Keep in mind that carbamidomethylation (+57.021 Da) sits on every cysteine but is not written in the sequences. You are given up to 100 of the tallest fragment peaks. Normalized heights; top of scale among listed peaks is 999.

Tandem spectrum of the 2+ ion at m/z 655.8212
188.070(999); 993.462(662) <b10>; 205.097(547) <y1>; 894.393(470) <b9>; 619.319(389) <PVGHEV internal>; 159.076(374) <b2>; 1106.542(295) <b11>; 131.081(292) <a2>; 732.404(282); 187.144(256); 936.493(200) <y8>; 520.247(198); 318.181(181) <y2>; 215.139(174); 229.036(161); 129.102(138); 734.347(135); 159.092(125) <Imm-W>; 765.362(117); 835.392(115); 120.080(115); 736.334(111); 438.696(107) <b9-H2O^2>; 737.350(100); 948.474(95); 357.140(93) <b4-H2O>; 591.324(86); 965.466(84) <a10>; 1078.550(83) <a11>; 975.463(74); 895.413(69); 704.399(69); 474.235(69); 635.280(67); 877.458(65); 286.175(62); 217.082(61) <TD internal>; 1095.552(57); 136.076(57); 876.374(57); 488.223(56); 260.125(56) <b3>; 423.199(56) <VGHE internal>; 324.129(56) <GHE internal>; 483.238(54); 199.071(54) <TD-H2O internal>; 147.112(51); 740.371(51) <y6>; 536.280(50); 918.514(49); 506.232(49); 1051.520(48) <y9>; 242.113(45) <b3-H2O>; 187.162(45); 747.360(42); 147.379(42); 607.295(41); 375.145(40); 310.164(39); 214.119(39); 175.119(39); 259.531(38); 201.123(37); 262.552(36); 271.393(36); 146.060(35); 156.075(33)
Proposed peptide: SATDPVGHEVIW
Match confidence: 99%
Mods: none | Chemical formula: C59H87N15O19 | Calculated monoisotopic mass: 1309.6303 Da | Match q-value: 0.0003 | Protein: F-box only protein 41 (FBXO41, Q8TF61) | Location: 693-704 | Precursor neutral mass: 1309.628 Da | Cleavage: one end was not made by the enzyme

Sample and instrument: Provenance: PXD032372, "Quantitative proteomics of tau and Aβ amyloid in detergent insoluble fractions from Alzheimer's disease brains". organism=Homo sapiens. Sample details: material: frontal cortex; clinical group: Alzheimer's disease. The peptides result from digestion with trypsin. Tandem mass spectra were obtained on Orbitrap Eclipse by means of HCD fragmentation.